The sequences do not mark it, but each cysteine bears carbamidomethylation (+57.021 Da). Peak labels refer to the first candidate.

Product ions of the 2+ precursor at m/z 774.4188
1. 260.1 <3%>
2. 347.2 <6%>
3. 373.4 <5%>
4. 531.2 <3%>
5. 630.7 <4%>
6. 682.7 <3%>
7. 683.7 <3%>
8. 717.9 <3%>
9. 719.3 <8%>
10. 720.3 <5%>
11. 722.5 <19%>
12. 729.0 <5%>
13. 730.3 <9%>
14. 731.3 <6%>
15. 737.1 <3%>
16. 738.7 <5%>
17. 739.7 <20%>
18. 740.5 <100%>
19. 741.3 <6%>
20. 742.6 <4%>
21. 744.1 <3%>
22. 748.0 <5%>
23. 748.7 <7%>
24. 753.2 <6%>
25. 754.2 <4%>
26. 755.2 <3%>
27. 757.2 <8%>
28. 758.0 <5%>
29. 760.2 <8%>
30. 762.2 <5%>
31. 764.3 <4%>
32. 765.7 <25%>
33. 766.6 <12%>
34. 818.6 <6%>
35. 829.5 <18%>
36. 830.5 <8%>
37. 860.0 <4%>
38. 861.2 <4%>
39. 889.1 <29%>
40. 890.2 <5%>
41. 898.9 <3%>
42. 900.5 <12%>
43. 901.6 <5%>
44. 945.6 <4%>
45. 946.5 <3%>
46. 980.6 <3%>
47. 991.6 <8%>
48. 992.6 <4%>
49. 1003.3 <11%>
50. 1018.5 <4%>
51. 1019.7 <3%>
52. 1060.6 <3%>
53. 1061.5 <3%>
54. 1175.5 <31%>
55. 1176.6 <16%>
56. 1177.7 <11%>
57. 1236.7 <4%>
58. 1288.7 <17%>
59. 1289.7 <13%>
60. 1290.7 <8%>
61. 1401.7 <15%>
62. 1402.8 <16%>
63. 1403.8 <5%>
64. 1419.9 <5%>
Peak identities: 260.1 -> y2 | 719.3 -> y6 | 1018.5 -> y9 | 730.3 -> b6 | 829.5 -> b7 | 900.5 -> b8 | 1060.6 -> b9 | 1175.5 -> b10 | 1288.7 -> b11 | 1401.7 -> b12 | 765.7 -> prec-H2O²⁺ | 720.3 -> y6 isotope | 731.3 -> b6 isotope | 830.5 -> b7 isotope | 901.6 -> b8 isotope | 1019.7 -> y9 isotope | 1176.6 -> b10 isotope | 1289.7 -> b11 isotope | 1402.8 -> b12 isotope
Best candidate: RLMETVVACDIIK (0.99)
Mass error: +1.2 ppm | Cleavages seen: 8 of 12 | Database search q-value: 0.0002 | Precursor neutral mass: 1546.823 Da | Order not fixed by the main ion series: R1-E4, T5-V6

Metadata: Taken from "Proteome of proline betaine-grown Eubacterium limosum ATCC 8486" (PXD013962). Species of origin: Eubacterium limosum. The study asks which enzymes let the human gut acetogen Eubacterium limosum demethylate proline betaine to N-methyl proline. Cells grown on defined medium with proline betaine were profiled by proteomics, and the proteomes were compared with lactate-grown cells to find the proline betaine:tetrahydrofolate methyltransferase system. Sample details: strain: ATCC 8486; material: cells; medium: defined medium with 50 mM proline betaine; treatment: growth substrate proline betaine. The peptides come from proteins digested with trypsin. Measurements were performed with Orbitrap Fusion as the instrument. MS2 resolution: low (0.5 m/z tolerance).